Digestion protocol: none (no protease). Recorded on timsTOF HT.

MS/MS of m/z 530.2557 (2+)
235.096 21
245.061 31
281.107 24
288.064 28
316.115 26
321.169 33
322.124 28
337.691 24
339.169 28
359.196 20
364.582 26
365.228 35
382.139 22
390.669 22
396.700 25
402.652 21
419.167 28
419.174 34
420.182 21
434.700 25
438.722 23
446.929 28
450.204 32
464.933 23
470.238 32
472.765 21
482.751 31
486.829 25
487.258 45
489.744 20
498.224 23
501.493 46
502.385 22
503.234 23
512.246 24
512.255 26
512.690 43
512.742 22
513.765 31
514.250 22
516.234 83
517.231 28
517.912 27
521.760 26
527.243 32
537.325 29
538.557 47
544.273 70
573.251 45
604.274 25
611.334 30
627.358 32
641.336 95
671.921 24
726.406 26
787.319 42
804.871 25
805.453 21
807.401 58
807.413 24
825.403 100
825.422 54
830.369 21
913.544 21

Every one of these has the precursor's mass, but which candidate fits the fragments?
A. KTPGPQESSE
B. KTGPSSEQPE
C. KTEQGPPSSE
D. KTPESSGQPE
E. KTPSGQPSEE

Option C.

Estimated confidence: 99%
Matched peaks:
235.096 y2
321.169 b6^2
322.124 y3
339.169 int. GPPS
359.196 b3
419.174 y4
470.238 b4-17
487.258 b4
498.224 y5-18
516.234 y5
527.243 b5-17
544.273 b5
573.251 y6
641.336 b6
807.401 b8-18
825.403 b8
830.369 y8